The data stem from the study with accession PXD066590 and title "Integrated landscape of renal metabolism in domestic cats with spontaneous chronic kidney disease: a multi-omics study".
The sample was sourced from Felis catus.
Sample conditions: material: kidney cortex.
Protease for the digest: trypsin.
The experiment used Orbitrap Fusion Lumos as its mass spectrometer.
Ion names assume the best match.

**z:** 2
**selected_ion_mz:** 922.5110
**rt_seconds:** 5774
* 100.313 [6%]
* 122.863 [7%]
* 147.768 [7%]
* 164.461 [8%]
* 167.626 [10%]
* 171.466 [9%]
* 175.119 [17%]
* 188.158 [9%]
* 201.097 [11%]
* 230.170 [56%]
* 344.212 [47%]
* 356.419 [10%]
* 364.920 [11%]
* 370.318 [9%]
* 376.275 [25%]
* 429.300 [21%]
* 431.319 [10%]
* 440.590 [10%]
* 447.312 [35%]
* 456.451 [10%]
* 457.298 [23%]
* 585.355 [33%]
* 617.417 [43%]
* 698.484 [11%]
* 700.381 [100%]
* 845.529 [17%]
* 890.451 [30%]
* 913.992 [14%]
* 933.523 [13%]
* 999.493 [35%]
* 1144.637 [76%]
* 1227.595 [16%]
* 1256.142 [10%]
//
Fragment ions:
- 376.275: y1
- 447.312: y2
- 617.417: y4
- 845.529: y6
- 1144.637: y9
- 344.212: b1
- 457.298: b2
- 585.355: b3
- 700.381: b4
- 999.493: b7
- 1227.595: b9
- 429.300: a2
- 913.992: p-NH3++
- 230.170: intact tag
First choice: (+229.16)-NIQDPSDLDAVAK(+229.16)
Confidence in the match: 99%
PTMs: a TMT 6/10/11-plex tag on the N-terminus and a TMT 6/10/11-plex tag on K13 | Formula: C74[13C]8H136N18[15N]2O27 | Calculated mass: 1843.0093 Da | Error: -1.0 ppm | Explained intensity: 72% | Bonds covered: 8 of 12 | Protein: Family with sequence similarity 120A (FAM120A, A0ABI7WZ86) | Residues: 292-304 | Observed mass: 1843.007 Da | Stretches of unproven order: P5-D7, L8-D9, A10-V11